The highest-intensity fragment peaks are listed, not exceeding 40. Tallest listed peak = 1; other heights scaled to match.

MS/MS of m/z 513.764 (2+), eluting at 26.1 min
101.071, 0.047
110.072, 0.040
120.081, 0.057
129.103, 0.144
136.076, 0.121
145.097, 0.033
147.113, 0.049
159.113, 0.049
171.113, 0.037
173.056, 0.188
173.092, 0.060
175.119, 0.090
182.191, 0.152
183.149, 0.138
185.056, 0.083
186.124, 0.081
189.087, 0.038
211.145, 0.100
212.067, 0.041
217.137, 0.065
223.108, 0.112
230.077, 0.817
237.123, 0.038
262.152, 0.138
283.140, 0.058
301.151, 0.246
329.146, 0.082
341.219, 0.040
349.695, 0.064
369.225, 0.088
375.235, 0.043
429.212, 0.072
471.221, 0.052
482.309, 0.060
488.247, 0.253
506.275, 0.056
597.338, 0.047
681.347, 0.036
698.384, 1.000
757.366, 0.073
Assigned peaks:
698.384 → y6
230.077 → b3
488.247 → y4
301.151 → a4
173.056 → b2
183.149 → internal-PL-CO
262.152 → y2
211.145 → internal-PL
175.119 → y1
329.146 → b4
349.695 → y6++
471.221 → y4-NH3
212.067 → b3-H2O
Peptide call: DGGVPLPESR
Match confidence: very strong
Elemental formula: C43H71N13O16
Monoisotopic mass: 1025.5142 Da
Share of listed intensity explained: 64%
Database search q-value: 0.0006
Source protein: BTB/POZ domain-containing adapter for CUL3-mediated RhoA degradation protein 3 (Kctd10, Q922M3)
Protein's organism: Mus musculus
Precursor neutral mass: 1025.513 Da

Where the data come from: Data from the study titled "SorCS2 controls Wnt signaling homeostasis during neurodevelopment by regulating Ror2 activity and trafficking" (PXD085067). Species sampled: Mus musculus. Conditions of this sample: extract: Ror2 immunoprecipitation; treatment: vehicle; method: nanoLC-MS/MS, Q Exactive, data-dependent HCD. Protein digestion was performed with trypsin.